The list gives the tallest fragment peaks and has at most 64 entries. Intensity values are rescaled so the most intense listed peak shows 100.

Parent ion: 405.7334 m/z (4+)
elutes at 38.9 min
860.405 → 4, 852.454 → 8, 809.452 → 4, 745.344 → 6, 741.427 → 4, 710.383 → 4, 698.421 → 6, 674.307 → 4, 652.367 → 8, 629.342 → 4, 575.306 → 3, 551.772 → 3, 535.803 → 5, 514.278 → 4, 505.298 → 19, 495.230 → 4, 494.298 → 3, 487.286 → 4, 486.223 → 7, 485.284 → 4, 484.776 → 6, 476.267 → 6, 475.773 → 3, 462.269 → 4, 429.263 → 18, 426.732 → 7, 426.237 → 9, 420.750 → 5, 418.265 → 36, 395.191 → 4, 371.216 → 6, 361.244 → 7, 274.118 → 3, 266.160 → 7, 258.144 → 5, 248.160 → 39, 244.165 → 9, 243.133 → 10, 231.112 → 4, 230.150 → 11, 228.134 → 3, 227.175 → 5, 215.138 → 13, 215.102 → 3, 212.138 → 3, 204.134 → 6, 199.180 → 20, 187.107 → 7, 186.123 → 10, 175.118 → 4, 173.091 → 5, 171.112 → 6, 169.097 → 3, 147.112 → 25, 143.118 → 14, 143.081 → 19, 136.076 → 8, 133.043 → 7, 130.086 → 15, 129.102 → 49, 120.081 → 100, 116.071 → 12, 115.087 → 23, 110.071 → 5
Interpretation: AAGKGKLDVQFSGLTK (0.99)
Mods: none
Molecular formula: C72H122N20O22
Monoisotopic mass: 1618.9043 Da
Mass error: +0.1 ppm
Explained intensity: 68%
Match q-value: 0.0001
Taxon: Homo sapiens
Neutral mass: 1618.904 Da
Interpreted peaks: 115.087 a2, 116.071 y2-NH3(2+), 120.081 imm(F), 129.102 y1-H2O, 130.086 y1-NH3, 143.081 b2, 143.118 GL-CO internal, 147.112 y1, 171.112 GL internal, 186.123 GK internal, 187.107 DV-CO internal, 215.102 DV internal, 215.138 LT internal, 228.134 VQ internal, 230.150 y2-H2O, 248.160 y2, 258.144 SGL internal, 361.244 y3, 371.216 b8(2+), 418.265 y4, 420.750 b9(2+), 475.773 b10-H2O(2+), 476.267 b10-NH3(2+), 484.776 b10(2+), 487.286 y5-H2O, 505.298 y5, 652.367 y6, 741.427 b8

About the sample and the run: Sample species: Homo sapiens. Sample details: strain: LN308 glioblastoma cell line; material: conditioned medium (secretome); medium: serum-free DMEM; extract: ethanol-precipitated proteins, tryptic digest. The protease here was trypsin. Run on Q Exactive, fragmented with HCD.